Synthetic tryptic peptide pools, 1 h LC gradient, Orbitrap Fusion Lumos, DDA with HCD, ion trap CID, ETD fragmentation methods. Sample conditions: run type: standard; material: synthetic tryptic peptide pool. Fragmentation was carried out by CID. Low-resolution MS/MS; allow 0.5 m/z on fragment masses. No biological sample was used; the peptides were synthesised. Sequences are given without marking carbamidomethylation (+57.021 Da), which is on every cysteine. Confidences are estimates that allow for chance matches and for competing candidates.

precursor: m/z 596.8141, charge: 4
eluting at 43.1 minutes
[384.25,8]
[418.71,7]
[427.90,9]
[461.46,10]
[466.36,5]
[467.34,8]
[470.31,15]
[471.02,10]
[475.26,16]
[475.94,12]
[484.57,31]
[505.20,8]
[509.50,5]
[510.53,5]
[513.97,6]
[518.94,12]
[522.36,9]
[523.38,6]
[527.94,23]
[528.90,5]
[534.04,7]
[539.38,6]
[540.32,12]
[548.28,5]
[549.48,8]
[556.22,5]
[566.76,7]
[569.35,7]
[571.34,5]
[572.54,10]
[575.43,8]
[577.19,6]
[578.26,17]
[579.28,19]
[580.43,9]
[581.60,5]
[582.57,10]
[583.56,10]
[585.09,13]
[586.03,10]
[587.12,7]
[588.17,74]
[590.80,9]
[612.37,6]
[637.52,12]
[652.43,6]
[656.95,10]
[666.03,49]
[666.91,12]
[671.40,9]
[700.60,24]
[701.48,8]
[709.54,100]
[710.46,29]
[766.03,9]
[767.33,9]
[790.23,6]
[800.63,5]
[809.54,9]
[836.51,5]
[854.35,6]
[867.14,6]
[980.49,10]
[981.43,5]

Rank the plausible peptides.
PRLDGIDSLSGTEIPLHYICK, 99%

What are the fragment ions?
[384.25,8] [b7(2+)]
[418.71,7] [?]
[427.90,9] [b8(2+)]
[461.46,10] [?]
[466.36,5] [?]
[467.34,8] [?]
[470.31,15] [?]
[471.02,10] [?]
[475.26,16] [?]
[475.94,12] [?]
[484.57,31] [b9(2+)]
[505.20,8] [?]
[509.50,5] [?]
[510.53,5] [?]
[513.97,6] [?]
[518.94,12] [b10-H2O(2+)]
[522.36,9] [b5-NH3 or y8(2+)]
[523.38,6] [?]
[527.94,23] [b10(2+)]
[528.90,5] [?]
[534.04,7] [?]
[539.38,6] [b5]
[540.32,12] [?]
[548.28,5] [?]
[549.48,8] [?]
[556.22,5] [?]
[566.76,7] [?]
[569.35,7] [?]
[571.34,5] [?]
[572.54,10] [?]
[575.43,8] [?]
[577.19,6] [?]
[578.26,17] [?]
[579.28,19] [?]
[580.43,9] [?]
[581.60,5] [?]
[582.57,10] [?]
[583.56,10] [?]
[585.09,13] [?]
[586.03,10] [?]
[587.12,7] [?]
[588.17,74] [?]
[590.80,9] [?]
[612.37,6] [?]
[637.52,12] [y10(2+)]
[652.43,6] [b6]
[656.95,10] [?]
[666.03,49] [y11(2+)]
[666.91,12] [?]
[671.40,9] [b13(2+)]
[700.60,24] [?]
[701.48,8] [?]
[709.54,100] [y12(2+)]
[710.46,29] [?]
[766.03,9] [y13(2+)]
[767.33,9] [b7]
[790.23,6] [?]
[800.63,5] [?]
[809.54,9] [y14(2+)]
[836.51,5] [b8-H2O]
[854.35,6] [b8]
[867.14,6] [y15(2+)]
[980.49,10] [?]
[981.43,5] [?]

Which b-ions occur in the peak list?
b5, b6, b7, b8, b9, b10 and b13.

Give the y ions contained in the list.
y10, y11, y12, y13, y14 and y15.

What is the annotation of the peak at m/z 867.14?
m/z 867.14 corresponds to y15(2+), i.e. the last 15 residues (DSLSGTEIPLHYICK), charge 2+.